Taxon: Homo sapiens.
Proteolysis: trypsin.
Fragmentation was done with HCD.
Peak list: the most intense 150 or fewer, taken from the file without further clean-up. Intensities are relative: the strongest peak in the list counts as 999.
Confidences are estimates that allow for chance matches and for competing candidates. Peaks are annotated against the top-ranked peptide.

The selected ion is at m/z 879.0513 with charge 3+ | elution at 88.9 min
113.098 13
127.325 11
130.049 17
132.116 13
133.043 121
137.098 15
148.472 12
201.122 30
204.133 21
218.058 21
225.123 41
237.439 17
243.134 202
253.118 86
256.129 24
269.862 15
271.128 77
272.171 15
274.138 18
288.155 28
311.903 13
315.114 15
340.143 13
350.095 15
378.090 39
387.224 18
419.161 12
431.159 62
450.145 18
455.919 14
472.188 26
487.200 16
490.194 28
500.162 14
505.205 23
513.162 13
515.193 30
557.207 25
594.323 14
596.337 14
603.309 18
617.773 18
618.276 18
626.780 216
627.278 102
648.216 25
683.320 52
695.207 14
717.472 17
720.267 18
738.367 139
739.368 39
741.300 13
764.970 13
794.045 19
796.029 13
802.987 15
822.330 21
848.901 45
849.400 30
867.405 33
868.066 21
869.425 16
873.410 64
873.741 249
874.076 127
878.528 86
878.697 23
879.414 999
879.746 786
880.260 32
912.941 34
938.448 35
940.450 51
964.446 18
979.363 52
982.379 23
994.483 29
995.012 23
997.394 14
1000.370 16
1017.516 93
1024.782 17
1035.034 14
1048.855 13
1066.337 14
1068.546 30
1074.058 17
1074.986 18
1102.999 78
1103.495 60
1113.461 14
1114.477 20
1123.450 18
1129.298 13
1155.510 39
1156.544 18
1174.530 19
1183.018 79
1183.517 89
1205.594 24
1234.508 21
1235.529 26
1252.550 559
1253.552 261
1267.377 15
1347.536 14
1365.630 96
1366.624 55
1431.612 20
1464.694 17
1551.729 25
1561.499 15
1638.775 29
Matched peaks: y11 (1252.550); y11 M+1 (1253.552); y11²⁺ (626.780); a2 (243.134); y6 (738.367); imm. C(cam) (133.043); y11²⁺ M+1 (627.278); y12 (1365.630); y21²⁺ M+1 (1183.517); b2-H2O (253.118); y21²⁺ (1183.018); y20²⁺ (1102.999); b2 (271.128); b3 (431.159); y20²⁺ M+1 (1103.495); y12 M+1 (1366.624); y12²⁺ (683.320); b8-H2O (979.363); y6 M+1 (739.368); y10 (1155.510); int. C(cam)GC(cam) (378.090); y8 (938.448); y17²⁺ (912.941); y7 (867.405); int. PGC(cam)AE (515.193); y18²⁺ (994.483); y15 (1638.775); y11-NH3 (1235.529); y14 (1551.729); b5 (648.216); int. SVS-H2O (256.129); y2 (204.133); int. C(cam)G (218.058); int. SSVL (387.224); y11-H2O²⁺ (617.773); int. SVS (274.138); y11-H2O²⁺ M+1 (618.276); y13 (1464.694); a1 (130.049); y16²⁺ (869.425); int. PGC(cam) (315.114); b8 (997.394)
Putative IDs:
1. (ac)-DLC(cam)GC(cam)YSVSSVLPGC(cam)AEPWNHGK [confident]
PTMs: acetylation on the N-terminus, carbamidomethylation on C3, carbamidomethylation on C5 and carbamidomethylation on C15 | Chemical formula: C112H167N31O37S3 | Calculated monoisotopic mass: 2634.1301 Da | Precursor error: +0.7 ppm | Matched intensity: 45% | Protein: Immunoglobulin heavy constant alpha 1 (IGHA1, P01876) | Species: Homo sapiens | Order not fixed by the main ion series: D1-L2, G4-C5, G14-C15, P18-H21, G22-K23